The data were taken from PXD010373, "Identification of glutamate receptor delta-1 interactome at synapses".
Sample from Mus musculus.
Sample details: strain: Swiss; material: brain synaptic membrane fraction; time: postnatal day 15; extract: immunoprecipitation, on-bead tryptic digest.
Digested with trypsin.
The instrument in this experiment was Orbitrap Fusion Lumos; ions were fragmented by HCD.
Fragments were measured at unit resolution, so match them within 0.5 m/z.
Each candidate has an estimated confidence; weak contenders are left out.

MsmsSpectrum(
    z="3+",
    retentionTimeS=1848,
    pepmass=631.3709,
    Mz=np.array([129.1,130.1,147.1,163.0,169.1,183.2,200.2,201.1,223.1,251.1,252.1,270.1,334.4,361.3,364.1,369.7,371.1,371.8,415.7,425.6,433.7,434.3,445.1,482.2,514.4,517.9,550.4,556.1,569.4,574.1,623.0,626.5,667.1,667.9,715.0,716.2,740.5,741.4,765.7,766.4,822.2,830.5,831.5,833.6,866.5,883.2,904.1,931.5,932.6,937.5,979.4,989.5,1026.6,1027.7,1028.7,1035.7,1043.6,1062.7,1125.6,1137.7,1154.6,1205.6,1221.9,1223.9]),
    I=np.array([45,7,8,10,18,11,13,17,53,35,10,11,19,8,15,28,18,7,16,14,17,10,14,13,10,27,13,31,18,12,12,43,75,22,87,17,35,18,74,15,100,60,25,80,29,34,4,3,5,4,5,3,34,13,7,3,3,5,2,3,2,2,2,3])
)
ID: IRVGLQAQPVPEETVKK, probability 99%
Modified residues: none | Elemental formula: C84H146N24O25 | Share of listed intensity explained: 24% | Bonds covered: 6 of 16 | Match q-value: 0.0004 | Source protein: Ankyrin-3 (Ank3, G5E8K5) | Protein positions: 1176-1192 | Protein's organism: Mus musculus | Precursor neutral mass: 1891.091 Da | Stretches of unproven order: I1-Q6, P11-K16
Ions assigned: 147.1 [y1 +K], 830.5 [y7], 415.7 [y7++], 1026.6 [y9 +PV], 1154.6 [y10 +Q], 334.4 [b6++], 369.7 [b7++ +A], 866.5 [b8 +Q], 433.7 [b8++], 482.2 [b9++ +P], 1062.7 [b10 +V], 129.1 [y1-H2O], 1137.7 [y10-NH3], 270.1 [b2 or b5++], 831.5 [y7 isotope], 1027.7 [y9 isotope]